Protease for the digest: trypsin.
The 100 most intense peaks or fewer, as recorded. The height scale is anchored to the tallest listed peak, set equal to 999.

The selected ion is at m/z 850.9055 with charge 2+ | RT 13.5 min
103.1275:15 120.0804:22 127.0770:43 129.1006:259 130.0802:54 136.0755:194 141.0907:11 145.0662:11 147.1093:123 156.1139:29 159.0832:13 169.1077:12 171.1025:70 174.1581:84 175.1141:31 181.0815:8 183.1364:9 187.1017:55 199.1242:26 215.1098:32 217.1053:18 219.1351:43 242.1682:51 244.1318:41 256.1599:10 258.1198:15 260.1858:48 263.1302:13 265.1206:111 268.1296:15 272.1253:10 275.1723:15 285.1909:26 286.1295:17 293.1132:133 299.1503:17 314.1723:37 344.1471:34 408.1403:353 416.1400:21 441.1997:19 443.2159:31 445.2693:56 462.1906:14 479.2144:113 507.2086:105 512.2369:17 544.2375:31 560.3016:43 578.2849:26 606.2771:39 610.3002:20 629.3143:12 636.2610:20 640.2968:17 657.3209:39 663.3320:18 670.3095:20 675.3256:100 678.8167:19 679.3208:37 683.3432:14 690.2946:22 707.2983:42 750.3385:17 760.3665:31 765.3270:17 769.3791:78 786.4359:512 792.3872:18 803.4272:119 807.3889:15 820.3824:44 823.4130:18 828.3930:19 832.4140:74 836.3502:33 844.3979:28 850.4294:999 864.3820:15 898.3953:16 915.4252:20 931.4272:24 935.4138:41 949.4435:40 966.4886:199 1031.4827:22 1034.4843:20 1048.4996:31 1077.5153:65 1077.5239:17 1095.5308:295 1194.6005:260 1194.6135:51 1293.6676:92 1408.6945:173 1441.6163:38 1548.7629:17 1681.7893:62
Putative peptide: YEDVVEYKDDNAIK
Chance of being right: 99%
Modified residues: none; Calculated mass: 1699.7941 Da; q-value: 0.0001
Identified fragments:
408.1403	b3
1095.5308	y9
1194.6005	y10
129.1006	y1-H2O
966.4886	y8
136.0755	immonium Y
1408.6945	y12
293.1132	b2
803.4272	y7
479.2144	a4
265.1206	a2
507.2086	b4
675.3256	y6
1293.6676	y11
769.3791	y13++
560.3016	y5
657.3209	y6-H2O
606.2771	b5
1441.6163	b12
314.1723	internal-DVV
344.1471	internal-EDV
443.2159	internal-EDVV
760.3665	y13-H2O++
578.2849	a5
416.1400	internal-DDNA
1077.5239	y9-H2O